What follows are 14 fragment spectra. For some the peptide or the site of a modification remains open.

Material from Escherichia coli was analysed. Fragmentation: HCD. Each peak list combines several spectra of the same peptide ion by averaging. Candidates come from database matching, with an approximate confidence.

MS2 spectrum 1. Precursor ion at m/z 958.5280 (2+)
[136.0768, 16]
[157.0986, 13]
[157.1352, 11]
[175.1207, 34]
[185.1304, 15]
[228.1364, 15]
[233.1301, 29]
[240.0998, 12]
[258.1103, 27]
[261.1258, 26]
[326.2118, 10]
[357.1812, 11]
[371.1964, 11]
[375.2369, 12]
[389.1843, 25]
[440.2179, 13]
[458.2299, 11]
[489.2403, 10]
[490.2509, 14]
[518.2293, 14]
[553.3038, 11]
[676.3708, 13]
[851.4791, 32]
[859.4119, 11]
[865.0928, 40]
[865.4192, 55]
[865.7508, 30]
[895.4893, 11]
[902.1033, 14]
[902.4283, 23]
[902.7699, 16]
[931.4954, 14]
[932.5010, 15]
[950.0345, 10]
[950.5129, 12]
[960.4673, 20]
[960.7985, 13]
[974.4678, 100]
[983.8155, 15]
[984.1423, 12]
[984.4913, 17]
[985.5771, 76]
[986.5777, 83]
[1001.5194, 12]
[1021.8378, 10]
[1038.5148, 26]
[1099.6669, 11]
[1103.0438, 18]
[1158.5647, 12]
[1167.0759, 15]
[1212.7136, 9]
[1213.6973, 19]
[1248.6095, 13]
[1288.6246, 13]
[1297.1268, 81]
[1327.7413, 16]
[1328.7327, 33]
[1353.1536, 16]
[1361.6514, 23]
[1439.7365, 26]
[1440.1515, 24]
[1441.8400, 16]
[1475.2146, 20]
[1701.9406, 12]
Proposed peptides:
  KSPYLDNLPVISVDLSR, good, 90%
Monoisotopic mass: 1915.0415 Da; Share of listed intensity explained: 21%; Residues whose order the peaks leave open: K1-D6, N7-L8, P9-I11, V13-D14, L15-S16
Peak labels: 175.12 -> y_1+; 375.24 -> y_3+; 676.37 -> y_6+; 985.58 -> y_9+; 1212.71 -> y_11+; 931.50 -> b_8+; 1327.74 -> b_12+; 950.03 -> p-NH3++; 136.08 -> Imm-Y; 932.50 -> b_8+ isotope; 986.58 -> y_9+ isotope

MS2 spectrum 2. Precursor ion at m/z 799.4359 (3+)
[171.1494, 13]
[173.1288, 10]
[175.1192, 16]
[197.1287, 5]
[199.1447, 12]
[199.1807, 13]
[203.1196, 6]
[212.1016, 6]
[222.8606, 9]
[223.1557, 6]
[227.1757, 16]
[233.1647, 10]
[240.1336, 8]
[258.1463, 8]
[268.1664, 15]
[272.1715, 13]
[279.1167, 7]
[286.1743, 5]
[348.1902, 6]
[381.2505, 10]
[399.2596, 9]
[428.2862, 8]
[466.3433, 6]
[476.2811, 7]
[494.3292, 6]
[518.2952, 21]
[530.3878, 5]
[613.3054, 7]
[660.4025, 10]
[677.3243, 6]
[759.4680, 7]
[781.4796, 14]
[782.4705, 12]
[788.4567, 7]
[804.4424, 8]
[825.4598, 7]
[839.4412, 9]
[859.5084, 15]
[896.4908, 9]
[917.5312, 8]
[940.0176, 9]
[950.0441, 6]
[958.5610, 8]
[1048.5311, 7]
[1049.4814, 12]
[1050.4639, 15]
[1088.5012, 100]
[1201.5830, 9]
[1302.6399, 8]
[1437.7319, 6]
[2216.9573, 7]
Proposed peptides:
  LFKEPGVQHTAETVAQALTISR, good, 90%
Monoisotopic mass: 2395.2860 Da; Share of listed intensity explained: 22%; Residues whose order the peaks leave open: L1-E4, P5-T13, A17-L18, T19-S21
Peak labels: 175.12 -> y_1+; 476.28 -> y_4+; 660.40 -> y_6+; 788.46 -> y_7+; 859.51 -> y_8+; 958.56 -> y_9+; 940.02 -> y_18++; 518.30 -> b_4+; 286.17 -> y_5-H2O++; 804.44 -> y_15-H2O++; 233.16 -> a_2+; 399.26 -> internal-ALTI

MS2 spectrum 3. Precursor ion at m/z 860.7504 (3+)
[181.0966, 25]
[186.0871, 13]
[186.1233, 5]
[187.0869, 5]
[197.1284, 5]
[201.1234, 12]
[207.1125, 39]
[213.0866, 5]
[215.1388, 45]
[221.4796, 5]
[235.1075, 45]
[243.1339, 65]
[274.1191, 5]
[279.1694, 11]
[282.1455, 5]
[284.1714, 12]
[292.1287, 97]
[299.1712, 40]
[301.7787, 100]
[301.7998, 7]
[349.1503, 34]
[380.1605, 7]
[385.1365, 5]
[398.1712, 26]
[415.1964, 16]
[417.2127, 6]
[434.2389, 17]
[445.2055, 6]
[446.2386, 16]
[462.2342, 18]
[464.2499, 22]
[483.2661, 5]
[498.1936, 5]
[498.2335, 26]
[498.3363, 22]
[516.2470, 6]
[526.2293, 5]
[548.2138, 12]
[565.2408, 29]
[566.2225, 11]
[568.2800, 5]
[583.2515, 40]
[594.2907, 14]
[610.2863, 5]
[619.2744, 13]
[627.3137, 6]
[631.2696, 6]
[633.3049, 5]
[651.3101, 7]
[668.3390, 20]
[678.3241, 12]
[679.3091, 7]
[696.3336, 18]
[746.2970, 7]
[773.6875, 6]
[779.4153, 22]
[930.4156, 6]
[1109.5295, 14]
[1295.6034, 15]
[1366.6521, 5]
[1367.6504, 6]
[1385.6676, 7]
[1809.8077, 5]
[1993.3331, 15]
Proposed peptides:
  LELPDGDFVDLAWSENPAQAQHK, good, 90%
Monoisotopic mass: 2579.2292 Da; Share of listed intensity explained: 17%; Residues whose order the peaks leave open: L1-E2, L3-L11, S14-N16, P17-Q19, A20-Q21, H22-K23
Peak labels: 284.17 -> y_2+; 483.27 -> y_4+; 779.42 -> y_7+; 1109.53 -> y_10+; 1295.60 -> y_11+; 1366.65 -> y_12+; 243.13 -> b_2+; 215.14 -> a_2+; 1367.65 -> y_12+ isotope

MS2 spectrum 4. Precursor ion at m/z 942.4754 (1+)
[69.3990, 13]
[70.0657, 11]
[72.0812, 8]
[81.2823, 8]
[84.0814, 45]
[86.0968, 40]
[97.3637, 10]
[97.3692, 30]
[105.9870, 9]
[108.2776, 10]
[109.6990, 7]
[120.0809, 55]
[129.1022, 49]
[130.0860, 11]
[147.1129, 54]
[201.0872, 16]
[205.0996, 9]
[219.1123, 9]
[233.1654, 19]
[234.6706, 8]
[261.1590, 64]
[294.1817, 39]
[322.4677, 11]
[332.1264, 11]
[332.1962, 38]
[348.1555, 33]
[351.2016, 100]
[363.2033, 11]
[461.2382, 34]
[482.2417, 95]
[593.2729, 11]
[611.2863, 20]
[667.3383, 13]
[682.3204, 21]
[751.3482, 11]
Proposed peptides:
  LFAEMGFK, firm, 99%
Monoisotopic mass: 941.4681 Da; Share of listed intensity explained: 82%; Residues whose order the peaks leave open: L1-F2
Peak labels: 147.11 -> y_1+; 294.18 -> y_2+; 351.20 -> y_3+; 482.24 -> y_4+; 611.29 -> y_5+; 682.32 -> y_6+; 261.16 -> b_2+; 332.20 -> b_3+; 461.24 -> b_4+; 129.10 -> y_1-H2O+; 593.27 -> y_5-H2O+; 233.17 -> a_2+; 201.09 -> internal-AE; 205.10 -> internal-GF; 219.11 -> internal-FA; 332.13 -> internal-AEM; 348.16 -> internal-FAE; 84.08 -> Imm-K-NH3; 86.10 -> Imm-L/I; 120.08 -> Imm-F

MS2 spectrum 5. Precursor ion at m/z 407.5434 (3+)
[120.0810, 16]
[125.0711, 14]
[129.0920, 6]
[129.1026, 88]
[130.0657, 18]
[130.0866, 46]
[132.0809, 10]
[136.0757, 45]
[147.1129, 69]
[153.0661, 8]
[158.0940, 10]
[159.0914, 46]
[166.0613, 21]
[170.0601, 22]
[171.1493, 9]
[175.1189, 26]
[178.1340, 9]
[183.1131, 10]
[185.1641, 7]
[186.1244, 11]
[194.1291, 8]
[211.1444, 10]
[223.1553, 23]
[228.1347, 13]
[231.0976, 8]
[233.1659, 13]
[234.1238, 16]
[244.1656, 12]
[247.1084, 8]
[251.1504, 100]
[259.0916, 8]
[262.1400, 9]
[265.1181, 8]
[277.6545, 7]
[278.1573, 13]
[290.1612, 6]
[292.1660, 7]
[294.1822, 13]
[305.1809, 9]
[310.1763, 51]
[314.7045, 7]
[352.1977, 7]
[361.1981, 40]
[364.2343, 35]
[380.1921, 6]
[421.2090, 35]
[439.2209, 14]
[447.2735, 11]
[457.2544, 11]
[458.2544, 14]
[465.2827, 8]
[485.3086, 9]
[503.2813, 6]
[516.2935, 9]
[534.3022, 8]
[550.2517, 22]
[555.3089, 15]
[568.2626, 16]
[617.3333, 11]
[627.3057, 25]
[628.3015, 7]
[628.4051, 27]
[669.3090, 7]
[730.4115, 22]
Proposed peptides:
  LHLTSTEEYK, firm, 99%
Monoisotopic mass: 1219.6085 Da; Share of listed intensity explained: 50%; Residues whose order the peaks leave open: L1-H2
Peak labels: 147.11 -> y_1+; 310.18 -> y_2+; 439.22 -> y_3+; 568.26 -> y_4+; 669.31 -> y_5+; 251.15 -> b_2+; 364.23 -> b_3+; 465.28 -> b_4+; 129.10 -> y_1-H2O+; 130.09 -> y_1-NH3+; 292.17 -> y_2-H2O+; 421.21 -> y_3-H2O+; 550.25 -> y_4-H2O+; 447.27 -> b_4-H2O+; 534.30 -> b_5-H2O+; 223.16 -> a_2+; 231.10 -> internal-TE; 259.09 -> internal-EE; 352.20 -> internal-HLT; 136.08 -> Imm-Y

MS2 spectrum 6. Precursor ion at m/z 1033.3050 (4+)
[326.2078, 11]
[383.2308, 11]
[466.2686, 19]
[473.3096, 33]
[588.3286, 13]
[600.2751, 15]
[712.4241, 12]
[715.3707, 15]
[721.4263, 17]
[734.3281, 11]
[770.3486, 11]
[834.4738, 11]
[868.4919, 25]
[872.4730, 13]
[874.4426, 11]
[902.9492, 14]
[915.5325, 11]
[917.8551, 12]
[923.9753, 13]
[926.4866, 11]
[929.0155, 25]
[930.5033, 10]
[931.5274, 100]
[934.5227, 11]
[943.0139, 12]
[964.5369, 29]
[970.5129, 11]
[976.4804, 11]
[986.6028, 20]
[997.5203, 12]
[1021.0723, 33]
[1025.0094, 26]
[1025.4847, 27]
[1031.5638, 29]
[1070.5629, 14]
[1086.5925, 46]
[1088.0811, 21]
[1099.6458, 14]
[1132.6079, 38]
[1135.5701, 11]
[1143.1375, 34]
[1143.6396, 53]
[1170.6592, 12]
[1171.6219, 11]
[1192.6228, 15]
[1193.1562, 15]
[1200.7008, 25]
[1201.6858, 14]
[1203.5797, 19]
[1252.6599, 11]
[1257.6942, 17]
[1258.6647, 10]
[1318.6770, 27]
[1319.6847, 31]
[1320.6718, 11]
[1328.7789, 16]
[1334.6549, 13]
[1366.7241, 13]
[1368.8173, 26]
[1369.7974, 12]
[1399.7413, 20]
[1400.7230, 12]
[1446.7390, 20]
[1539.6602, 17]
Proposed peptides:
  LEKLDIATGETVEFAEVLMIANGEEVKIGVPFVDGGVIK, good, 90%
Monoisotopic mass: 4129.1909 Da; Share of listed intensity explained: 43%; Residues whose order the peaks leave open: L1-I6, A7-E10, V12-E13, F14-V17, N22-V26, I28-V30, F32-V33, G35-K39
Peak labels: 473.31 -> y_5+; 588.33 -> y_6+; 834.47 -> y_8+; 931.53 -> y_9+; 466.27 -> y_9++; 1200.70 -> y_12+; 1328.78 -> y_13+; 929.02 -> y_18++; 964.54 -> y_19++; 1021.07 -> y_20++; 1086.59 -> y_21++; 1143.14 -> y_22++; 712.42 -> b_6+; 1070.56 -> b_10+; 1171.62 -> b_11+; 1399.74 -> b_13+; 383.23 -> b_7-H2O++; 1143.64 -> a_11+; 1201.69 -> y_12+ isotope; 1400.72 -> b_13+ isotope

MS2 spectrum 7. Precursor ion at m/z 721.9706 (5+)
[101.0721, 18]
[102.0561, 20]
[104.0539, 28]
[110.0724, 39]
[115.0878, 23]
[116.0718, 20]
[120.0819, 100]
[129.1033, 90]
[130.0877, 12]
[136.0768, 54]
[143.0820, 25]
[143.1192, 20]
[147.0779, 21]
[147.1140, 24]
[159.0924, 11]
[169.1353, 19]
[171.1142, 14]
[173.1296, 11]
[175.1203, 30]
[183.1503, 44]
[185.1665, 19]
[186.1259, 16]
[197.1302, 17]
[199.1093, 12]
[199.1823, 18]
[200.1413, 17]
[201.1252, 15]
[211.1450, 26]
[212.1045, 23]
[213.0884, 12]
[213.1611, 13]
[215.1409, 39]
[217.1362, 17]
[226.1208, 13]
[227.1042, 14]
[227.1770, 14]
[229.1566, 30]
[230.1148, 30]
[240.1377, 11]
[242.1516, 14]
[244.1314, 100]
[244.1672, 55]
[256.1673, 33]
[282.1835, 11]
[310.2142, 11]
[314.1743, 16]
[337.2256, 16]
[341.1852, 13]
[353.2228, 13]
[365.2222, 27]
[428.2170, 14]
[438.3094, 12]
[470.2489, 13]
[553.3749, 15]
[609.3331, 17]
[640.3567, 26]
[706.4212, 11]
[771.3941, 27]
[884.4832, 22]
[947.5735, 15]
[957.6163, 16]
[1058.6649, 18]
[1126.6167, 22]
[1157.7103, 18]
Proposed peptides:
  KHTDVIAMTNGMNVANALLEAEGVELLMTGGHLR, tentative, 60%
Peak labels: 175.12 -> y_1+; 640.36 -> y_6+; 771.39 -> y_7+; 884.48 -> y_8+; 1126.62 -> y_10+; 102.06 -> Imm-E; 104.05 -> Imm-M; 110.07 -> Imm-H

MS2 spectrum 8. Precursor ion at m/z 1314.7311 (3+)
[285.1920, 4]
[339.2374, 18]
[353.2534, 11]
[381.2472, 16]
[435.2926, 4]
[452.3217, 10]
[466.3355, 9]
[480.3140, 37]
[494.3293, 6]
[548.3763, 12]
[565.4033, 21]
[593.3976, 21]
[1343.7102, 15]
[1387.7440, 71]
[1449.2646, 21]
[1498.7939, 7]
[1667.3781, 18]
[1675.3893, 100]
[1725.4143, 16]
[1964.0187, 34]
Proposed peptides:
  LLGPIVPGTVVPNGVRVPGTQFQLDPVQAAFNIGAMIR, tentative, 60%
Peak labels: 1387.74 -> y_13+; 1675.39 -> y_32++; 381.25 -> b_4+; 494.33 -> b_5+; 593.40 -> b_6+; 353.25 -> a_4+; 466.34 -> a_5+; 565.40 -> a_6+

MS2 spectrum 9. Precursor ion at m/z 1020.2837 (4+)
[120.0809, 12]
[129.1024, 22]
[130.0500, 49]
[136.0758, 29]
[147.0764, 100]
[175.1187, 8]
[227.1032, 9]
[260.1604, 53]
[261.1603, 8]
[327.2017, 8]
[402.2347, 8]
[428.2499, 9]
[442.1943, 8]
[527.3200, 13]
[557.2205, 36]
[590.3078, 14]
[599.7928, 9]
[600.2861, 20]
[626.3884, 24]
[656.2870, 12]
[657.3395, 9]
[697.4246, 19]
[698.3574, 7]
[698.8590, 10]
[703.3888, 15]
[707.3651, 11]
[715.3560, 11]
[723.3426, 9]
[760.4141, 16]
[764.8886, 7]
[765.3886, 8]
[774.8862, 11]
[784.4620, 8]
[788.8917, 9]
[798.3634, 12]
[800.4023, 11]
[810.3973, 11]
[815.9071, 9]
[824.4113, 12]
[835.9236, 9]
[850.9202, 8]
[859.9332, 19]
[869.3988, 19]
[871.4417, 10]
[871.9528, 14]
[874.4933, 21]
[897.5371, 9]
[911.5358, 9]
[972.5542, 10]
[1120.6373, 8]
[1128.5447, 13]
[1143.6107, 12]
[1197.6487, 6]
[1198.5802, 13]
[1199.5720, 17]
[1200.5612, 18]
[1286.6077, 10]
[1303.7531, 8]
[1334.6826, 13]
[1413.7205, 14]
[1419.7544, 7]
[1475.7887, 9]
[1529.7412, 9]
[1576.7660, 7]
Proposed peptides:
  KLADVVASLNADSEYAAIFVPGGHGALIGLPESQDVAAALQ, good, 90%
Monoisotopic mass: 4077.1059 Da; Share of listed intensity explained: 57%; Residues whose order the peaks leave open: K1-D4, N10-D12, S13-E14, I18-L30, P31-A37
Peak labels: 147.08 -> y_1+; 260.16 -> y_2+; 402.23 -> y_4+; 1128.54 -> y_11+; 428.25 -> b_4+; 527.32 -> b_5+; 626.39 -> b_6+; 697.42 -> b_7+; 784.46 -> b_8+; 897.54 -> b_9+; 1197.65 -> b_12+; 1413.72 -> b_14+; 707.37 -> b_14++; 788.89 -> b_15++; 824.41 -> b_16++; 859.93 -> b_17++; 1475.79 -> b_30++; 130.05 -> y_1-NH3+; 698.36 -> b_14-H2O++; 815.91 -> b_16-NH3++; 850.92 -> b_17-H2O++; 227.10 -> internal-PE; 261.16 -> internal-IF; 327.20 -> internal-AAAL; 442.19 -> internal-PESQ; 557.22 -> internal-PESQD; 656.29 -> internal-PESQDV; 120.08 -> Imm-F; 136.08 -> Imm-Y; 698.86 -> b_14-H2O++ isotope

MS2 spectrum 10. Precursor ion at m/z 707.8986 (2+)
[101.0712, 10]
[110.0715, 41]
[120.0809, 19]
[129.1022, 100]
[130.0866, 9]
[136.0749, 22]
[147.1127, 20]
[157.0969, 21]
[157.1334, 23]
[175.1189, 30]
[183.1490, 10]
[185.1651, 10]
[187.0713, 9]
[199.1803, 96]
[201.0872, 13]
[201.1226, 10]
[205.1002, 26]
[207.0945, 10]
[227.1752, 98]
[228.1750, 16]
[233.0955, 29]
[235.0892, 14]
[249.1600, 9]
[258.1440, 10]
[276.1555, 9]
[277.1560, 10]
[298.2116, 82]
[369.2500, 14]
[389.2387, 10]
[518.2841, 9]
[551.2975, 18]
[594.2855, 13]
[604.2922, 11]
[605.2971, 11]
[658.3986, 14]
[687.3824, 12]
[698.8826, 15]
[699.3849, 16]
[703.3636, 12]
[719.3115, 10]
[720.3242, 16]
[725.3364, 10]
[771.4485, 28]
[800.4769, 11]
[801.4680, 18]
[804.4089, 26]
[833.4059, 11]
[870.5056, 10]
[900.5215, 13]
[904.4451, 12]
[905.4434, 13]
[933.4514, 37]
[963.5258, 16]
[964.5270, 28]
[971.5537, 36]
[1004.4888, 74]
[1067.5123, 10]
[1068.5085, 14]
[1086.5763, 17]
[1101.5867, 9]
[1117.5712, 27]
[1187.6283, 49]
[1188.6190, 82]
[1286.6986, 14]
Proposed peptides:
  KVTDAEIAEVLAR, firm, 99%
Monoisotopic mass: 1413.7827 Da; Share of listed intensity explained: 15%; Residues whose order the peaks leave open: E6-I7, A8-A12
Peak labels: 175.12 -> y_1+; 658.40 -> y_6+; 900.52 -> y_8+; 971.55 -> y_9+; 1086.58 -> y_10+; 1187.63 -> y_11+; 1286.70 -> y_12+; 228.18 -> b_2+; 698.88 -> p-H2O++; 699.38 -> p-NH3++
Looks chimeric with: ILALAETNAELEK, 2+, precursor 707.89. Ions: 147.11 -> y_1+; 227.18 -> b_2+; 276.16 -> y_2+; 298.21 -> b_3+; 389.24 -> y_3+; 518.28 -> y_4+; 703.36 -> y_6+; 804.41 -> y_7+; 933.45 -> y_8+; 1004.49 -> y_9+; 1117.57 -> y_10+; 1188.62 -> y_11+

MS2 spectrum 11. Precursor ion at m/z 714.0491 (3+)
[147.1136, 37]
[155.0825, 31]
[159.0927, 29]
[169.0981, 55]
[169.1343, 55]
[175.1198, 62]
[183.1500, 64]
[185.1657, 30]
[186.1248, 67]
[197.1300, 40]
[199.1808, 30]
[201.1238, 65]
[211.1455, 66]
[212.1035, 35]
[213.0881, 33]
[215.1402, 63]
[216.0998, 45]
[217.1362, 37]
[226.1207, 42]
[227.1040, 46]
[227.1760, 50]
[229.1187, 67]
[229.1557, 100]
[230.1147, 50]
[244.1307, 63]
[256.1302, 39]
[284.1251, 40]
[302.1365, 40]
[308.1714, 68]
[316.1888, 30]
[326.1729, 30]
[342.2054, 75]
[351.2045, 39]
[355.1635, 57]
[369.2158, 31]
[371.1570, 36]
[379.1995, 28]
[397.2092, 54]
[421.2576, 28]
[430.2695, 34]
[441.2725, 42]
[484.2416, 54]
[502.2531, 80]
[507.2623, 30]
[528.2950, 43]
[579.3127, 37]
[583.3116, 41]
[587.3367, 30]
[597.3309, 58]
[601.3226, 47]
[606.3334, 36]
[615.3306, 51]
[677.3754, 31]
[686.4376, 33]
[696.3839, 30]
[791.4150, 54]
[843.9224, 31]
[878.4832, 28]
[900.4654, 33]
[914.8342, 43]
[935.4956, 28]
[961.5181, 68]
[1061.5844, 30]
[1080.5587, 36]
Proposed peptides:
  KVTAMLFSMAVGLNAVSMAAK, good, 90%
Monoisotopic mass: 2139.1254 Da; Share of listed intensity explained: 16%; Residues whose order the peaks leave open: K1-S8, M9-A10, G12-L13, S17-A20
Peak labels: 147.11 -> y_1+; 507.26 -> y_5+; 606.33 -> y_6+; 677.38 -> y_7+; 791.42 -> y_8+; 961.52 -> y_10+; 878.48 -> b_8+; 1080.56 -> b_10+; 201.12 -> y_2-NH3+; 211.15 -> b_2-NH3+

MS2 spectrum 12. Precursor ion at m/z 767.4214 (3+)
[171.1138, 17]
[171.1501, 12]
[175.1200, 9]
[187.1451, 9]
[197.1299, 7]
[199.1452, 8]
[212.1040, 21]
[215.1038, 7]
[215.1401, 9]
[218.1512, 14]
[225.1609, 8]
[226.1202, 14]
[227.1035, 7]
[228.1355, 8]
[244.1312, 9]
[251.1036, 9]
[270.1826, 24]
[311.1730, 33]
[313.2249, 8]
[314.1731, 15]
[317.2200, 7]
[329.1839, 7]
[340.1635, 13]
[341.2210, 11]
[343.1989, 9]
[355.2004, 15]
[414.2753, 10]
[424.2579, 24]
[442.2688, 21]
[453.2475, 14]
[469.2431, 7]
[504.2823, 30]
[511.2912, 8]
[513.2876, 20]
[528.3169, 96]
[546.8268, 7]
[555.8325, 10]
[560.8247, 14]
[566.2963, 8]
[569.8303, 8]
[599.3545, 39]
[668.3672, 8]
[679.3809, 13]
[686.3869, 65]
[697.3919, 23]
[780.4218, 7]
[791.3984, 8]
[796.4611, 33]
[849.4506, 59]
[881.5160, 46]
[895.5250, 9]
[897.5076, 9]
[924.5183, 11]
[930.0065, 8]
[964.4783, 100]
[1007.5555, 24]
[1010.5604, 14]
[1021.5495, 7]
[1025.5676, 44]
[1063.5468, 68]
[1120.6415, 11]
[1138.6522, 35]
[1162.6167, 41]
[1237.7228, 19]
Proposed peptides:
  LGVATPEKQTIVVDYSAPNVAK, firm, 99%
Monoisotopic mass: 2299.2424 Da; Share of listed intensity explained: 84%; Residues whose order the peaks leave open: L1-G2, P6-E7, P18-N19, A21-K22
Peak labels: 218.15 -> y_2+; 317.22 -> y_3+; 528.32 -> y_5+; 599.35 -> y_6+; 686.39 -> y_7+; 849.45 -> y_8+; 964.48 -> y_9+; 1063.55 -> y_10+; 1162.62 -> y_11+; 930.01 -> y_17++; 171.11 -> b_2+; 270.18 -> b_3+; 341.22 -> b_4+; 442.27 -> b_5+; 668.37 -> b_7+; 796.46 -> b_8+; 924.52 -> b_9+; 1025.57 -> b_10+; 513.29 -> b_10++; 1138.65 -> b_11+; 569.83 -> b_11++; 1237.72 -> b_12+; 511.29 -> y_5-NH3+; 424.26 -> b_5-H2O+; 1007.56 -> b_10-H2O+; 504.28 -> b_10-H2O++; 1120.64 -> b_11-H2O+; 560.82 -> b_11-H2O++; 313.22 -> a_4+; 414.28 -> a_5+; 171.15 -> internal-VV-CO; 187.15 -> internal-TI-CO; 197.13 -> internal-TI-H2O; 199.15 -> internal-VV; 212.10 -> internal-PN; 215.10 -> internal-VD; 215.14 -> internal-TI; 227.10 -> internal-PE; 228.14 -> internal-GVA; 251.10 -> internal-YS; 311.17 -> internal-PNV; 314.17 -> internal-VVD; 329.18 -> internal-GVAT; 343.20 -> internal-QTI; 355.20 -> internal-PEK; 697.39 -> internal-PEKQTI

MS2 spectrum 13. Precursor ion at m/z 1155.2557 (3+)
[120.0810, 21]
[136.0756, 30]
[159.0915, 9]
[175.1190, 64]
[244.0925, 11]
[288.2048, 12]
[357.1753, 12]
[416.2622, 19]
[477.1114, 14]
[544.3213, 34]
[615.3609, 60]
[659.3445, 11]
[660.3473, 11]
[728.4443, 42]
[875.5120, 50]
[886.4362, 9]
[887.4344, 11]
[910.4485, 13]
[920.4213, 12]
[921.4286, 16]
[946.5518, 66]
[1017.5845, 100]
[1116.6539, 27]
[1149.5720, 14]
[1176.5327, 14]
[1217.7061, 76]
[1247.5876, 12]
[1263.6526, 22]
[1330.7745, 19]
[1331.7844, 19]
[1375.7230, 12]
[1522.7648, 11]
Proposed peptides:
  LAMEAFEQGQAATTALN(deam)AANEITVAAFLAQQIR, tentative, 60%
  LAMEAFEQGQAATTALNAAN(deam)EITVAAFLAQQIR, speculative, 30%
Too few site-determining ions to place the modification firmly.
Peak labels for the leading candidate: 175.12 -> y_1+; 288.20 -> y_2+; 416.26 -> y_3+; 544.32 -> y_4+; 615.36 -> y_5+; 728.44 -> y_6+; 875.51 -> y_7+; 946.55 -> y_8+; 1017.58 -> y_9+; 1116.65 -> y_10+; 1217.71 -> y_11+; 1330.77 -> y_12+; 920.42 -> b_8+; 1176.53 -> b_11+; 1247.59 -> b_12+; 1149.57 -> p-NH3+++; 244.09 -> internal-NE; 357.18 -> internal-NEI; 120.08 -> Imm-F; 1331.78 -> y_12+ isotope

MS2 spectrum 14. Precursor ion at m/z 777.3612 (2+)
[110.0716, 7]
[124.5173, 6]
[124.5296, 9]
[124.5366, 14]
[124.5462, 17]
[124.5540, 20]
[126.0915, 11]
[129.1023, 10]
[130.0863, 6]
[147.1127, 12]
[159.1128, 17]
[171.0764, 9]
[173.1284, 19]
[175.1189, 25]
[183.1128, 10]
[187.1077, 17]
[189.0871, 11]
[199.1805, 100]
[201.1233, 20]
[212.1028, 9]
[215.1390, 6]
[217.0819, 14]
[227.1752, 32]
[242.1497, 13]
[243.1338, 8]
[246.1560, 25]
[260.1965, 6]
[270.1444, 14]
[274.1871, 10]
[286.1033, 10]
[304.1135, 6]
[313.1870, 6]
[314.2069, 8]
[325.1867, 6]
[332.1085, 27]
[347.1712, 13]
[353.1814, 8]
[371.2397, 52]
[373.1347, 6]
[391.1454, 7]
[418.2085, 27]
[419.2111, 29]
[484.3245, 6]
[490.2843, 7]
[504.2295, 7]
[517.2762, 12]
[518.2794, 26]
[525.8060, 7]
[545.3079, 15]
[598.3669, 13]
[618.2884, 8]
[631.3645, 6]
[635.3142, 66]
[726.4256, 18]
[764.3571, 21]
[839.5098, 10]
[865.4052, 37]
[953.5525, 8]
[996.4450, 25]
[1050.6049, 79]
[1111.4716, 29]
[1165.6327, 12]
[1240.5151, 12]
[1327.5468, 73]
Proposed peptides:
  LISEDMTEPYEAR, firm, 99%
Monoisotopic mass: 1552.7079 Da; Share of listed intensity explained: 41%; Residues whose order the peaks leave open: P9-E11
Peak labels: 175.12 -> y_1+; 246.16 -> y_2+; 635.31 -> y_5+; 764.36 -> y_6+; 865.41 -> y_7+; 996.45 -> y_8+; 1111.47 -> y_9+; 1240.52 -> y_10+; 1327.55 -> y_11+; 227.18 -> b_2+; 314.21 -> b_3+; 618.29 -> y_5-NH3+; 199.18 -> a_2+; 332.11 -> internal-SED